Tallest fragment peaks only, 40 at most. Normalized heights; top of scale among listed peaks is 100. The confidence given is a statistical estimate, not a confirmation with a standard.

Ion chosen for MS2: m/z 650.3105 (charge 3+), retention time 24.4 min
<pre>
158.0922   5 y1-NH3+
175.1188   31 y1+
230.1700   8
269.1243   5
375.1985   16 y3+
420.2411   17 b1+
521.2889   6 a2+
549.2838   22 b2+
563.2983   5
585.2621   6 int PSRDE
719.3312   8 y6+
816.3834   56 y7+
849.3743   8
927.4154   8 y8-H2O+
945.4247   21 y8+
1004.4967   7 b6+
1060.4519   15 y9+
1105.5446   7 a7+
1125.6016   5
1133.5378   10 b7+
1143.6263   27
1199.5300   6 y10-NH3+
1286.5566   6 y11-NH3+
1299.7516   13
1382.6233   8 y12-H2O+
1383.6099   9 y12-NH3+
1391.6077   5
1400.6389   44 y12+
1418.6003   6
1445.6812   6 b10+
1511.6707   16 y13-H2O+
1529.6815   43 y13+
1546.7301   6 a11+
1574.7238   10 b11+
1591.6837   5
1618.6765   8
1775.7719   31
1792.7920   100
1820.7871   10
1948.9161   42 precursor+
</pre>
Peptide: [+304.2071]-DEPSRDEPSQEAER
Probability: 0.99
Explained intensity: 64%
Backbone bonds with an ion: 9 of 13
Protein match: Gem-associated protein 5 (Gemin5, Q8BX17)
Position in protein: 1394-1407
Taxon: Mus musculus
Precursor neutral mass: 1947.910 Da
Stretches of unproven order: P3-R5, S9-Q10, A12-E13

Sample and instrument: The sample was obtained from Mus musculus. Recorded for this sample: material: chondrocytes; extract: total protein (unenriched); fraction: 08. enzyme=trypsin. Acquisition was done on Orbitrap Fusion Lumos.